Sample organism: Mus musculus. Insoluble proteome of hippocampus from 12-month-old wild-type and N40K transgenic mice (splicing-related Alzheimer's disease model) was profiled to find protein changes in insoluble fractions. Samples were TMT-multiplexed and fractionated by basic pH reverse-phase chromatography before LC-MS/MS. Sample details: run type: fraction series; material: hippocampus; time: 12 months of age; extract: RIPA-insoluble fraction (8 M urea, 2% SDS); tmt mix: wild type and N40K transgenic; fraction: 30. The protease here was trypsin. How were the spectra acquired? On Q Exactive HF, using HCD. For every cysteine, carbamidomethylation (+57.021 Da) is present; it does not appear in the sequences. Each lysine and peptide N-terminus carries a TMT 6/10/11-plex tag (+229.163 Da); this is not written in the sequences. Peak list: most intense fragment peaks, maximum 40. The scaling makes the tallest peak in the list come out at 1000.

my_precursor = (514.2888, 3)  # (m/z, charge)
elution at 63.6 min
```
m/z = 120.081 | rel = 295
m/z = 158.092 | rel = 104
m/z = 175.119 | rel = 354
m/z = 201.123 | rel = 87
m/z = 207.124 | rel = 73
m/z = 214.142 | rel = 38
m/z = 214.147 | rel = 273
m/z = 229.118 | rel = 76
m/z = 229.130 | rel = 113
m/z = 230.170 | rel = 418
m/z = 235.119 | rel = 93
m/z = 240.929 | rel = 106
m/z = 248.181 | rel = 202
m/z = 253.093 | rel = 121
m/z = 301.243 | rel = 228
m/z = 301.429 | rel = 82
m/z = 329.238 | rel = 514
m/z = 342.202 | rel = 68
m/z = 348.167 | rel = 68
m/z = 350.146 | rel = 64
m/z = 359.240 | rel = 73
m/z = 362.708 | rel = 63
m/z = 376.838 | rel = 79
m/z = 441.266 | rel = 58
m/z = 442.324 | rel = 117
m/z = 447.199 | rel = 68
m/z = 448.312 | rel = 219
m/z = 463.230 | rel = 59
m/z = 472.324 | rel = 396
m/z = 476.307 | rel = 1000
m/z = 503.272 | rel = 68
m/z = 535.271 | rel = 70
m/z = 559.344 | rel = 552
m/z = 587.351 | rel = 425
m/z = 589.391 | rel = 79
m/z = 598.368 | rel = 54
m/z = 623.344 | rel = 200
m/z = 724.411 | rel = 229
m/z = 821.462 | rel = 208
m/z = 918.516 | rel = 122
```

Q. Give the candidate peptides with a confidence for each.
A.
#1 VFM[+15.9949]PPHDLLAR, 0.99

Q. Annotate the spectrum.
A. 175.12 -> y1 +R, 359.24 -> y3 +LA, 472.32 -> y4 +L, 587.35 -> y5 +D, 724.41 -> y6 +H, 362.71 -> y6 2+, 821.46 -> y7 +P, 918.52 -> y8 +P, 329.24 -> b1 +V, 476.31 -> b2 +F, 623.34 -> b3 +M[+15.9949], 535.27 -> b7 2+, 158.09 -> y1-NH3, 229.13 -> y2-NH3, 559.34 -> b3-CH4SO, 301.24 -> a1, 448.31 -> a2, 201.12 -> DL-CO internal, 207.12 -> PH-CO internal, 229.12 -> DL internal, 235.12 -> PH internal, 253.09 -> HD internal, 342.20 -> DLL internal, 350.15 -> PHD internal, 447.20 -> PPHD internal, 463.23 -> PHDL internal, 120.08 -> imm(F), 230.17 -> tag ion

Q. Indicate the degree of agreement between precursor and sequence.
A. With a calculated m/z of 514.2884, the error comes to +0.7 ppm.

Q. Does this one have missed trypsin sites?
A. No site was missed.

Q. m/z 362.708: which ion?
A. It is y6 2+ at m/z 362.708: the last 6 residues (HDLLAR), charge 2+.

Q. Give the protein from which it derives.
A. RasGEF domain family, member 1A (Rasgef1a, A0A0N4SVR5), residues 87 to 97.